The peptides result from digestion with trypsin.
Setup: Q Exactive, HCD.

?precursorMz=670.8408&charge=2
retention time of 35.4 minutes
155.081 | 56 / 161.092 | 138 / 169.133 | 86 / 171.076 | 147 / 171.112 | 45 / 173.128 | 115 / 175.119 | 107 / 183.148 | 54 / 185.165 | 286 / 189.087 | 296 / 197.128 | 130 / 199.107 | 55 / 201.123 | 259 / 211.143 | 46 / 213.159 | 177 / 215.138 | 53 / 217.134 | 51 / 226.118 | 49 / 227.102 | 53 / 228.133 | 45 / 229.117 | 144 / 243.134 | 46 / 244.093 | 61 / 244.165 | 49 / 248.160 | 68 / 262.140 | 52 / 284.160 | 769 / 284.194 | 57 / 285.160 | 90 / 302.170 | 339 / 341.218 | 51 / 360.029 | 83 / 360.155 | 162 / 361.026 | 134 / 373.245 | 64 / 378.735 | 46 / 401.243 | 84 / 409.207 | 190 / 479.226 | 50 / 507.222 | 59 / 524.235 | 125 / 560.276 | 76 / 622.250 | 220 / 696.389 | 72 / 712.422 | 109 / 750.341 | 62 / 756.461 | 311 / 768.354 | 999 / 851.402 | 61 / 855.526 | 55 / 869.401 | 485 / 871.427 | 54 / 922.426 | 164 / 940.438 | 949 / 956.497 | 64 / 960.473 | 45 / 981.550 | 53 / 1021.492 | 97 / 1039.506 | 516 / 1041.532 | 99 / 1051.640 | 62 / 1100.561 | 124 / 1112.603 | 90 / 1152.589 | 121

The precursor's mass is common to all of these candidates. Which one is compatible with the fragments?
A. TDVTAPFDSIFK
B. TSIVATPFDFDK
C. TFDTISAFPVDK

B: TSIVATPFDFDK.

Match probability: 0.99
Peak annotations:
* 262.140 = y2+
* 409.207 = y3+
* 524.235 = y4+
* 768.354 = y6+
* 869.401 = y7+
* 940.438 = y8+
* 1039.506 = y9+
* 1152.589 = y10+
* 189.087 = b2+
* 302.170 = b3+
* 750.341 = y6-H2O+
* 922.426 = y8-H2O+
* 1021.492 = y9-H2O+
* 171.076 = b2-H2O+
* 284.160 = b3-H2O+
* 161.092 = a2+
* 171.112 = int VA
* 173.128 = int SI-CO
* 185.165 = int IV-CO
* 199.107 = int TP
* 201.123 = int SI
* 213.159 = int IV
* 284.194 = int IVA
* 360.155 = int PFD
* 507.222 = int PFDF
* 622.250 = int PFDFD